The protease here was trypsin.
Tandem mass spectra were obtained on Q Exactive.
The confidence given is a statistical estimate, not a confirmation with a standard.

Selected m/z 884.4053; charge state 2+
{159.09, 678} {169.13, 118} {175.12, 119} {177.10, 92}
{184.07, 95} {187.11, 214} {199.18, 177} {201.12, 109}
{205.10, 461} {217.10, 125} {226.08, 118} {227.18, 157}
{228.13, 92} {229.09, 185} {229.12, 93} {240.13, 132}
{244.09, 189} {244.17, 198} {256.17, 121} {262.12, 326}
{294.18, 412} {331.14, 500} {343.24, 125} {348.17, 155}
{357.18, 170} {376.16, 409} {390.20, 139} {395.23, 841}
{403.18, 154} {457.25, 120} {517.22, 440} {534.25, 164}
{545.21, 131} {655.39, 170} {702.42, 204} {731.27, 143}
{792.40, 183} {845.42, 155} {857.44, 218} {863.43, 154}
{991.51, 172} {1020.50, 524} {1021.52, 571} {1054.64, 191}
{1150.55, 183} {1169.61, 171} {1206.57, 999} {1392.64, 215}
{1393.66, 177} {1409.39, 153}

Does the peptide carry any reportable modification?
No reportable modification.

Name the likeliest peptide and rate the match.
* FGGNWGEYSDFLTFK 99%

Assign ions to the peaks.
ion	m/z
imm W	159.09
a(2)	177.10
b(2)	205.10
internal-GGN	229.09
b(3)	262.12
y(2)	294.18
a(4)	348.17
b(4)	376.16
y(3)	395.23
b(5)-NH3	545.21
y(5)	655.39
b(7)-NH3	731.27
y(7)	857.44
y(8)	1020.50
y(10)	1206.57
y(11)	1392.64

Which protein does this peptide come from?
Photosystem I P700 chlorophyll a apoprotein A1 (psaA, A0T0M8, Thalassiosira pseudonana), residues 265 to 279.

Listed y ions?
y2, y3, y5, y7, y8, y10 and y11.

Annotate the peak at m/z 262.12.
What appears at m/z 262.12 is b(3), namely the first 3 residues (FGG), charge 1+.

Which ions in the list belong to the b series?
b2, b3 and b4.